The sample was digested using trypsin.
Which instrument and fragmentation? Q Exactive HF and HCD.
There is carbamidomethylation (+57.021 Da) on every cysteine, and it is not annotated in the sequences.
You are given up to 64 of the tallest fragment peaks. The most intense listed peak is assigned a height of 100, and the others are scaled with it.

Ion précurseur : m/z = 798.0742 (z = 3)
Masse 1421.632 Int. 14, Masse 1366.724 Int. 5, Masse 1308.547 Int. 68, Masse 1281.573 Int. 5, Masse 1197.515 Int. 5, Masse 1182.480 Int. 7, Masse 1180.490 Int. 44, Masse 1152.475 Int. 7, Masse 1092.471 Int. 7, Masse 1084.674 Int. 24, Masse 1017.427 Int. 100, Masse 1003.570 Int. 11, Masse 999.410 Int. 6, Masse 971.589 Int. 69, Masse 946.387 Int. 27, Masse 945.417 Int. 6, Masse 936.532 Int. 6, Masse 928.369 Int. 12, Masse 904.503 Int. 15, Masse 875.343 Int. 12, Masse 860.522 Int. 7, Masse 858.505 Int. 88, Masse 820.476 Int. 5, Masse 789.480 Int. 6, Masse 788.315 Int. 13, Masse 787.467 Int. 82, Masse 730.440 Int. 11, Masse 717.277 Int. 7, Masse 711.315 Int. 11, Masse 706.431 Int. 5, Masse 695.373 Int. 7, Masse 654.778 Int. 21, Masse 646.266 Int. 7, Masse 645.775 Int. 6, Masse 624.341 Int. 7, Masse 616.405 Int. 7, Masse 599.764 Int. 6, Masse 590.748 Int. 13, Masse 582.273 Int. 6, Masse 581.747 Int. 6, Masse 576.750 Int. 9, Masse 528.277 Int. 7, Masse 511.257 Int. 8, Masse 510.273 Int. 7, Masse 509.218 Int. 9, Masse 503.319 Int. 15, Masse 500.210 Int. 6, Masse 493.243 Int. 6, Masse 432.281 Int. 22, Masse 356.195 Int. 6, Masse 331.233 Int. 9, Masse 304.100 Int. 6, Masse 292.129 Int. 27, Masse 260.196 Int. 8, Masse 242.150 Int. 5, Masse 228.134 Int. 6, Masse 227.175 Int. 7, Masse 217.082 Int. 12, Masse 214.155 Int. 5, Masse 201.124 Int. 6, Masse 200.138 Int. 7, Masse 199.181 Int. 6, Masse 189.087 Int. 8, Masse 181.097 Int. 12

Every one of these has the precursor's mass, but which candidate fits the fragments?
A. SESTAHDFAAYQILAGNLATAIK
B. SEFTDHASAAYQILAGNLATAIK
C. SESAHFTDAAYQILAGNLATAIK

SEFTDHASAAYQILAGNLATAIK, labeled B.

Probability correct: 99%
Identified fragments: a2+ 189.09, internal-IL-CO 199.18, internal-NL-CO 200.14, internal-QI-CO 214.16, b2+ 217.08, internal-IL 227.18, internal-NL 228.13, internal-QI 242.15, y2+ 260.20, internal-YQ 292.13, y3+ 331.23, internal-LAGN 356.20, y4+ 432.28, b10-H2O++ 500.21, y5+ 503.32, b10++ 509.22, b11-H2O++ 581.75, b11++ 590.75, y6+ 616.41, b12-H2O++ 645.78, b12-NH3++ 646.27, b12++ 654.78, b13++ 711.32, b6+ 717.28, y7+ 730.44, y8+ 787.47, b7+ 788.32, y9+ 858.51, b8+ 875.34, b9-H2O+ 928.37, b9+ 946.39, y10+ 971.59, b10-H2O+ 999.41, b10+ 1017.43, y11+ 1084.67, b11+ 1180.49, b12+ 1308.55, b13+ 1421.63